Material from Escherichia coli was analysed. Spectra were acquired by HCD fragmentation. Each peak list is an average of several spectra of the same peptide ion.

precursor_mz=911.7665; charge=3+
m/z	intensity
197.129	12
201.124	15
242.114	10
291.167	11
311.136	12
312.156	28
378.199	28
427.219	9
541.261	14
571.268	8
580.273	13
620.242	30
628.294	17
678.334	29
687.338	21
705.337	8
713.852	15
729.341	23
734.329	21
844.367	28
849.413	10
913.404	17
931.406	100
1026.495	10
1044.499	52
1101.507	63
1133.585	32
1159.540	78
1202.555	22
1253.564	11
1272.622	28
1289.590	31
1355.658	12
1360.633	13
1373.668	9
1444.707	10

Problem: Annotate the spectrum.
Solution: [(291.167, "y3 +GSK"), (378.199, "y4 +S"), (541.261, "y5 +Y"), (628.294, "y6 +S"), (729.341, "y7 +T"), (844.367, "y8 +D"), (1101.507, "y11 +GIS"), (1202.555, "y12 +T"), (1289.590, "y13 +S"), (1360.633, "y14 +A"), (311.136, "b3 +Q[Gln->pyro-Glu]AQ"), (620.242, "b6 +DGH"), (1159.540, "b11"), (580.273, "b11^2"), (1272.622, "b12 +L"), (1373.668, "b13 +T"), (687.338, "b13^2"), (1444.707, "b14 +A"), (1026.495, "b10-H2O"), (571.268, "b11-H2O^2"), (1355.658, "b13-H2O"), (678.334, "b13-H2O^2"), (713.852, "b14-H2O^2"), (201.124, "internal-IS"), (427.219, "internal-PTLD")]

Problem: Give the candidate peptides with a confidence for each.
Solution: Q[Gln->pyro-Glu]AQDGHLPTLDLTASTGISDTSYSGSK (secure, 99%)

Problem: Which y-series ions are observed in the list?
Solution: y3, y4, y5, y6, y7, y8, y11, y12, y13 and y14.

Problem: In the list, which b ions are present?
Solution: b3, b6, b11, b12, b13 and b14.